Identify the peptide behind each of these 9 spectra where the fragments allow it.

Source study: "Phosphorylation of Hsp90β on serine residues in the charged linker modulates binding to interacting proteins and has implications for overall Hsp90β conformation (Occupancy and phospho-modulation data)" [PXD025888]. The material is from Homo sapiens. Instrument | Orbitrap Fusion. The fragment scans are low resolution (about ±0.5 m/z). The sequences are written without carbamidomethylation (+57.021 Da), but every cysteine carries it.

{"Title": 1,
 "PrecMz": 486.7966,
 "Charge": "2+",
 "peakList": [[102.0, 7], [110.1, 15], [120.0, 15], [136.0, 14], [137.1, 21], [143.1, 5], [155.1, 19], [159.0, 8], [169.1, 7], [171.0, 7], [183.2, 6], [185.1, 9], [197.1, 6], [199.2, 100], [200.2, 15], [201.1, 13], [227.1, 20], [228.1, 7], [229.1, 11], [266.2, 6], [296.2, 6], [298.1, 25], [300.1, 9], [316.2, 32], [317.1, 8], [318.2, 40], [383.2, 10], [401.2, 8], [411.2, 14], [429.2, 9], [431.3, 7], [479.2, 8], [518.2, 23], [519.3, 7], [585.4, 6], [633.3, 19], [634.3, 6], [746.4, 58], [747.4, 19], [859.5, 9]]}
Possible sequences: {"ILIDSIYK[Label:13C(6)15N(2)]": "confident, 99%"}
Theoretical neutral mass: 971.5783 Da | Explained intensity: 58% | Source protein: 1-phosphatidylinositol 4,5-bisphosphate phosphodiesterase eta-1 (PLCH1, Q4KWH8)
Fragment annotation:
155.1,y1
318.2,y2
431.3,y3
518.2,y4
633.3,y5
746.4,y6
859.5,y7
227.1,b2
137.1,y1-H2O
300.1,y2-H2O
199.2,a2
136.0,Y immonium
519.3,y4 13C
634.3,y5 13C
747.4,y6 13C

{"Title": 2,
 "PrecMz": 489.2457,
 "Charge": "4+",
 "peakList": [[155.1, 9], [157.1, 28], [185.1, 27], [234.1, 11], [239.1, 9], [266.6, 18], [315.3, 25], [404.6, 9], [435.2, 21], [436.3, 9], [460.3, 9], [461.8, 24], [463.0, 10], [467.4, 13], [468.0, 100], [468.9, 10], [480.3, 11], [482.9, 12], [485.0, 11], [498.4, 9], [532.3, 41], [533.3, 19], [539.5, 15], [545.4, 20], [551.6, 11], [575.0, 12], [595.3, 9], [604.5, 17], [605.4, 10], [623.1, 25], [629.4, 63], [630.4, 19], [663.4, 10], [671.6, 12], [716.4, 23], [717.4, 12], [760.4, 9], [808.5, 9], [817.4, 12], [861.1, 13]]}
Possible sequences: {"K[Label:13C(6)15N(2)]PSPQDSHDTHSPPHLR[Label:13C(6)15N(4)]": "confident, 99%"}
Theoretical neutral mass: 1952.9572 Da | Explained intensity: 46% | Source protein: Kell blood group glycoprotein (KEL, P23276)
Fragment annotation:
185.1,y1
435.2,y3
532.3,y4
266.6,y4²⁺
629.4,y5
315.3,y5²⁺
716.4,y6
817.4,y14²⁺
861.1,y15²⁺
234.1,b2
663.4,b12²⁺
808.5,y14-H2O²⁺
485.0,prec-H2O⁴⁺
533.3,y4 13C
630.4,y5 13C
717.4,y6 13C

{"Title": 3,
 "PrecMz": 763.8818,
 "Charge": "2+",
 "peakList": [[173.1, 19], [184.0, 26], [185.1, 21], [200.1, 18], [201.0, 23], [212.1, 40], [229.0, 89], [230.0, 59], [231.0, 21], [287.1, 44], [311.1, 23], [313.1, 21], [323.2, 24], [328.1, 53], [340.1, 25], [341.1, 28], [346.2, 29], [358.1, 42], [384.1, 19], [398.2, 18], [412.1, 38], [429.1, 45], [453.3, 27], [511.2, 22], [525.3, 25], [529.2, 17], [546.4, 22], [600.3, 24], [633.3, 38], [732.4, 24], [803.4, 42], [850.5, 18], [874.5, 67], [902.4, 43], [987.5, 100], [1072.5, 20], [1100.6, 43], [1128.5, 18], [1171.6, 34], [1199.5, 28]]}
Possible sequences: {"NNVAFMSYFLQGK[Label:13C(6)15N(2)]": "confident, 99%"}
Theoretical neutral mass: 1525.7479 Da | Explained intensity: 32% | Source protein: Coatomer subunit beta' (COPB2, P35606)
Fragment annotation:
212.1,y2
340.1,y3
453.3,y4
600.3,y5
850.5,y7
1128.5,y9
1199.5,y10
229.0,b2
328.1,b3
546.4,b5
323.2,y3-NH3
311.1,b3-NH3
529.2,b5-NH3
201.0,a2

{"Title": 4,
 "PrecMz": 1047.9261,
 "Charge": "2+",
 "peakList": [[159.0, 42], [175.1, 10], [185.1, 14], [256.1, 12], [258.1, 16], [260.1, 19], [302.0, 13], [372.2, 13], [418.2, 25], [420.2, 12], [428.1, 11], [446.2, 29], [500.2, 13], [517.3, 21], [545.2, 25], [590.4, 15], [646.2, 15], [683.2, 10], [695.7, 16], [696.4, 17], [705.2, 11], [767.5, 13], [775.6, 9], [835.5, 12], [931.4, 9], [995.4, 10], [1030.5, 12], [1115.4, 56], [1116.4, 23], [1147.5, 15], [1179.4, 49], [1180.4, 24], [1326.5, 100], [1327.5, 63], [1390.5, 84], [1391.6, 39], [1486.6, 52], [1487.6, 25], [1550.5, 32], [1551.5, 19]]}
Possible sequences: {"SGDWVCPNPSCGNM[Oxidation]NFAR[Label:13C(6)15N(4)]": "confident, 99%"}
Theoretical neutral mass: 2093.8381 Da | Explained intensity: 54% | Source protein: TATA-binding protein-associated factor 2N (TAF15, Q92804)
Fragment annotation:
185.1,y1
256.1,y2
517.3,y4
835.5,y7
995.4,y8
1179.4,y10
590.4,y10²⁺
1390.5,y12
695.7,y12²⁺
1550.5,y13
775.6,y13²⁺
260.1,b3
446.2,b4
545.2,b5
705.2,b6
500.2,y4-NH3
646.2,y5-H2O
428.1,b4-H2O
418.2,a4
159.0,W immonium
1180.4,y10 13C
1391.6,y12 13C
1551.5,y13 13C

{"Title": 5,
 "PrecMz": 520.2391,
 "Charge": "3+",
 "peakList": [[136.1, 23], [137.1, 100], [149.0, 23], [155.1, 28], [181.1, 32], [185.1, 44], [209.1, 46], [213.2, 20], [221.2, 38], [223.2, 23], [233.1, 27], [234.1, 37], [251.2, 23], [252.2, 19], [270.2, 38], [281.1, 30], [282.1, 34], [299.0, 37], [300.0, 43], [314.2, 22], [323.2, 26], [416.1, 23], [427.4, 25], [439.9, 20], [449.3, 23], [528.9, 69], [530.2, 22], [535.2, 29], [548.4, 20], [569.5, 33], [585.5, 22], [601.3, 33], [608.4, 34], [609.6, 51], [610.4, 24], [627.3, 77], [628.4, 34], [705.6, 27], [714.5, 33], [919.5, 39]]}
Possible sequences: no peptide assigned

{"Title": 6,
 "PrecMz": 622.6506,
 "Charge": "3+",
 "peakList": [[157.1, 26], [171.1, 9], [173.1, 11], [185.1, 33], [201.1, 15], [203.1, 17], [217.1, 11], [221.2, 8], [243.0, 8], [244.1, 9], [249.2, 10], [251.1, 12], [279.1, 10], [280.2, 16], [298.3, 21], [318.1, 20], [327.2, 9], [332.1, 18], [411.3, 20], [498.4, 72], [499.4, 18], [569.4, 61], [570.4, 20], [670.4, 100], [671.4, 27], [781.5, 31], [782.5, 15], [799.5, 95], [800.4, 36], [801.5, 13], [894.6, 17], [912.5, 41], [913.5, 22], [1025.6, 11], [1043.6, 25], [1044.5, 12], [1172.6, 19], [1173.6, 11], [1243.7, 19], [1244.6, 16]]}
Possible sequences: {"GVSTFMAEMLETASILR[Label:13C(6)15N(4)]": "confident, 99%"}
Theoretical neutral mass: 1864.9302 Da | Explained intensity: 83% | Source protein: DNA mismatch repair protein Msh2 (MSH2, P43246)
Fragment annotation:
185.1,y1
298.3,y2
411.3,y3
498.4,y4
569.4,y5
670.4,y6
799.5,y7
912.5,y8
1043.6,y9
1172.6,y10
1243.7,y11
157.1,b2
244.1,b3
173.1,b4²⁺
280.2,y2-H2O
781.5,y7-H2O
894.6,y8-H2O
1025.6,y9-H2O
327.2,b4-H2O
499.4,y4 13C
570.4,y5 13C
671.4,y6 13C
800.4,y7 13C
913.5,y8 13C
1044.5,y9 13C
1173.6,y10 13C
1244.6,y11 13C

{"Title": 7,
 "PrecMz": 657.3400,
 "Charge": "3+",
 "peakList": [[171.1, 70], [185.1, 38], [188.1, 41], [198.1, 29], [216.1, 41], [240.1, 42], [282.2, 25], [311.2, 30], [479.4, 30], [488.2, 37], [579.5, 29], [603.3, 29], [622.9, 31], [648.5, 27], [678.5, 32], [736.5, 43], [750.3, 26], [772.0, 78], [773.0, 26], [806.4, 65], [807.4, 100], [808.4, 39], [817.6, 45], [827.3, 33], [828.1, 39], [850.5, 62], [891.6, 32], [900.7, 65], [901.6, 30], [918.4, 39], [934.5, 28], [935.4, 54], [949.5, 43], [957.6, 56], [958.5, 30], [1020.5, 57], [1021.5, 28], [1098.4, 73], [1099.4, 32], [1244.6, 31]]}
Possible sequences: none found

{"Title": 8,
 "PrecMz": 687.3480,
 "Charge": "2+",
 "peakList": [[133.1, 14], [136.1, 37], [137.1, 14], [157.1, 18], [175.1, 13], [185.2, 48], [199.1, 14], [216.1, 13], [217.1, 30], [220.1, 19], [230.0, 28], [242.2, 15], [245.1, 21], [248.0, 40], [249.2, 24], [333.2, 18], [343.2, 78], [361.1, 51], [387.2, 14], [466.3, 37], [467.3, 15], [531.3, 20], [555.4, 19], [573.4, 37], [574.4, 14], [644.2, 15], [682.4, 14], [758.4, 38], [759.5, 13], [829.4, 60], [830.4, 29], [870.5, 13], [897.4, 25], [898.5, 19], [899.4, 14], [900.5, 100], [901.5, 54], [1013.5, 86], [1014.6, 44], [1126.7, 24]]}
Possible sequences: {"CSILAAANPAYGR[Label:13C(6)15N(4)]": "confident, 99%"}
Theoretical neutral mass: 1372.6797 Da | Explained intensity: 73% | Source protein: DNA replication licensing factor MCM7 (MCM7, P33993)
Fragment annotation:
185.2,y1
242.2,y2
573.4,y5
758.4,y7
829.4,y8
900.5,y9
1013.5,y10
1126.7,y11
248.0,b2
361.1,b3
387.2,y3-H2O
555.4,y5-H2O
230.0,b2-H2O
343.2,b3-H2O
133.1,a1
220.1,a2
333.2,a3
136.1,Y immonium
574.4,y5 13C
759.5,y7 13C
830.4,y8 13C
901.5,y9 13C
1014.6,y10 13C

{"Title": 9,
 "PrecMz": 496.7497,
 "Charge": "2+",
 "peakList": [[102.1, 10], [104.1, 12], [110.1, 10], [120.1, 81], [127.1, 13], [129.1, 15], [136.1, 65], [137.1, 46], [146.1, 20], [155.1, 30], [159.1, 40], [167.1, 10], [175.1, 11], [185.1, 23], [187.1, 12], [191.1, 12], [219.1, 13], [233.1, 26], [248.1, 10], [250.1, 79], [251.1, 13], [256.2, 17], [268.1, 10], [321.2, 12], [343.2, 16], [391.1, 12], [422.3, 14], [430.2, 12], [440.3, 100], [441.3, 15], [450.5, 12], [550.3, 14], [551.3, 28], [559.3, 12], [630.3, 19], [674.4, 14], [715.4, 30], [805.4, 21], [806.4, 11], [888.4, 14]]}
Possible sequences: {"NYFQPSTK[Label:13C(6)15N(2)]": "confident, 99%"}
Theoretical neutral mass: 991.4854 Da | Explained intensity: 52% | Source protein: Nibrin (NBN, O60934)
Fragment annotation:
155.1,y1
256.2,y2
343.2,y3
440.3,y4
715.4,y6
422.3,y4-H2O
550.3,y5-H2O
551.3,y5-NH3
250.1,a2
120.1,F immonium
136.1,Y immonium
441.3,y4 13C